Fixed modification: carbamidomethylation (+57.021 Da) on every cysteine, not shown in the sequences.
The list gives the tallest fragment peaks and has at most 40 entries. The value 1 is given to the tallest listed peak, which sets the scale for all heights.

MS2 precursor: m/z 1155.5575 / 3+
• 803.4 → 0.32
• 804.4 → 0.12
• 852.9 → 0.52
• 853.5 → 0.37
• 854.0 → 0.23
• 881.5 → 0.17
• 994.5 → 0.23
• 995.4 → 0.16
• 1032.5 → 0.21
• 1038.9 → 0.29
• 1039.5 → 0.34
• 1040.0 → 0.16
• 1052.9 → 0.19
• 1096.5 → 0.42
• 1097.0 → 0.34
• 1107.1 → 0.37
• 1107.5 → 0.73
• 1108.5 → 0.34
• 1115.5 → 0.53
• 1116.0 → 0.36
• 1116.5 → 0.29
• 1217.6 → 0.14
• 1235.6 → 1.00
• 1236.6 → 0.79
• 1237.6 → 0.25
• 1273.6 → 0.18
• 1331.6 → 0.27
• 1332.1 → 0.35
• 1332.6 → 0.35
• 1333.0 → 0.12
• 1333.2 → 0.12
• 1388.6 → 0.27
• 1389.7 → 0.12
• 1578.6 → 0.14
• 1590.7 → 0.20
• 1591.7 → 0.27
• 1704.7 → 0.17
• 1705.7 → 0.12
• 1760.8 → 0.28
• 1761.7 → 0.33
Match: SEYTVREELKPSGLDGISDDQINDHWGLYK - 90%
Mods: none
Formula: C152H230N40O53
Cleavages seen: 12 of 29
Neutral mass: 3463.651 Da
Residues the ladder does not order: S1-E8, S12-D15, S18-D19, Q21-I22, N23-D24, H25-L28, Y29-K30
Identified fragments: y6 803.4 | y6 13C 804.4 | b15(2+) 852.9 | b8 994.5 | b8 13C 995.4 | y8 1032.5 | b19(2+) 1038.9 | b28(3+) 1052.9 | b20(2+) 1096.5 | b9 1107.5 | b9 13C 1108.5 | y20(2+) 1115.5 | b10 1235.6 | b10 13C 1236.6 | y10 1273.6 | b24(2+) 1332.1 | b11 1332.6 | y11 1388.6 | y11 13C 1389.7 | b28(2+) 1578.6 | y13 1590.7 | b15 1704.7 | b15 13C 1705.7 | y15 1760.8 | b16 1761.7

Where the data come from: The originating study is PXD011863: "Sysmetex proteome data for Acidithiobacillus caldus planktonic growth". Biological source: Acidithiobacillus caldus. Experimental condition: material: planktonic cells. Peptides were produced with trypsin as the protease. The instrument used was LTQ Orbitrap Elite. The fragment scans are low resolution (about ±0.5 m/z).